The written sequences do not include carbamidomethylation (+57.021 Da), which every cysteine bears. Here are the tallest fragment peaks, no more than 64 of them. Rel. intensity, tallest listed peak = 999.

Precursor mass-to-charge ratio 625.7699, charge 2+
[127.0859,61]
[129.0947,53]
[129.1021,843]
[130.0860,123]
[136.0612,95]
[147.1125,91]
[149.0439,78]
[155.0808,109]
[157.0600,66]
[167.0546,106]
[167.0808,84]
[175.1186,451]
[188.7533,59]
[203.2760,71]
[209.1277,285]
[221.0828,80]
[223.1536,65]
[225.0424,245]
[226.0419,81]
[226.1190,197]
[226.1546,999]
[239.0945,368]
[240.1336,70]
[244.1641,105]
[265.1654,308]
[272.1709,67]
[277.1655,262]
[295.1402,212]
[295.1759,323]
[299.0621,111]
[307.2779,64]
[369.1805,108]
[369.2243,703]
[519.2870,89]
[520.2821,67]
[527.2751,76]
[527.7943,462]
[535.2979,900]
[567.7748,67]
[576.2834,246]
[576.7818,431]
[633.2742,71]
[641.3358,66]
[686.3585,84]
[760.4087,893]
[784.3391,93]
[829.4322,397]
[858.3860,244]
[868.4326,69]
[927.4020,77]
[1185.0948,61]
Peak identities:
175.1186 y1
272.1709 y2
369.2243 y3
633.2742 y5
858.3860 y7
226.1546 b2
535.2979 y5-H3PO4
760.4087 y7-H3PO4
927.4020 y8-H3PO4
209.1277 b2-NH3
295.1759 b3-H3PO4
520.2821 b5-H3PO4
784.3391 b7-H3PO4
576.7818 parent-H3PO4^2+
226.1190 PQ internal
Top candidate: KPS[+79.9663]PQPS[+79.9663]PPR
Reliability: 99%
Runners-up: n/a
Formula: C48H81N15O20P2
Monoisotopic mass: 1249.5258 Da
Share of listed intensity explained: 51%
Protein: Cyclin-K (Ccnk, O88874)
Observed mass: 1249.525 Da

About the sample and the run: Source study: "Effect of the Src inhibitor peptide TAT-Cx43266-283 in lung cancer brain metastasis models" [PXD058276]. Derived from Mus musculus. Recorded for this sample: extract: phosphopeptides (titanium dioxide enrichment). The proteins underwent trypsin digestion. Instrument: Q Exactive.